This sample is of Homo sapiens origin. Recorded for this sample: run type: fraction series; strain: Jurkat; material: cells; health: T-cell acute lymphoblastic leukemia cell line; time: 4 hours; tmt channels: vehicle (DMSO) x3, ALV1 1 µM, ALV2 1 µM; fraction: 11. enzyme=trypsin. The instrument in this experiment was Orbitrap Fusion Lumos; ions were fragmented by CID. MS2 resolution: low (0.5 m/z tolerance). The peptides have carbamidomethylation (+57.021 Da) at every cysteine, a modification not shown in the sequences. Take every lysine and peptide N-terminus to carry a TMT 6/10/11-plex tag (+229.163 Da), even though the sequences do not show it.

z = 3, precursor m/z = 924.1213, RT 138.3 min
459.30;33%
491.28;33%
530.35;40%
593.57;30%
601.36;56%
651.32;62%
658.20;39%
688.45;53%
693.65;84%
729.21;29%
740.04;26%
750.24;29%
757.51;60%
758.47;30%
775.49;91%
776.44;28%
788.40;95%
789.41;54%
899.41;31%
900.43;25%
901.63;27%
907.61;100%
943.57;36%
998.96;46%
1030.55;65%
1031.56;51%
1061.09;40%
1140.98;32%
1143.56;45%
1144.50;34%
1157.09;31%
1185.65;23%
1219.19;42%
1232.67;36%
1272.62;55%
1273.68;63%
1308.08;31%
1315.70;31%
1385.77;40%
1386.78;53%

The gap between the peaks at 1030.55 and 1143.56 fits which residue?
Observed 113.01, residue mass 113.08, matched to leucine or isoleucine (L/I).

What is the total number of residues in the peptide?
Length: 26 residues.

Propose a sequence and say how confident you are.
ASAAASSPAGGGAEALELLEHCGVCR [99%]

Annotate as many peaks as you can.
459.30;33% [b3]
491.28;33% [y4]
530.35;40% [b4]
593.57;30% [b13++]
601.36;56% [b5]
651.32;62% [y5]
658.20;39% [b14++]
688.45;53% [b6]
693.65;84% [b15++]
729.21;29% [y12++]
740.04;26% [unknown]
750.24;29% [b16++]
757.51;60% [b7-H2O]
758.47;30% [b7-H2O M+1]
775.49;91% [b7]
776.44;28% [b7 M+1]
788.40;95% [y6]
789.41;54% [y6 M+1]
899.41;31% [unknown]
900.43;25% [unknown]
901.63;27% [unknown]
907.61;100% [unknown]
943.57;36% [b9]
998.96;46% [y19++]
1030.55;65% [y8]
1031.56;51% [y8 M+1]
1061.09;40% [unknown]
1140.98;32% [b22++]
1143.56;45% [y9]
1144.50;34% [y9 M+1]
1157.09;31% [unknown]
1185.65;23% [b13]
1219.19;42% [unknown]
1232.67;36% [unknown]
1272.62;55% [y10]
1273.68;63% [unknown]
1308.08;31% [unknown]
1315.70;31% [unknown]
1385.77;40% [y11 or b15]
1386.78;53% [unknown]

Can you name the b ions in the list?
b3, b4, b5, b6, b7, b9, b13, b14, b15, b16 and b22.

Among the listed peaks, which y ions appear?
y4, y5, y6, y8, y9, y10, y12 and y19.

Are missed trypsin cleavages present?
None.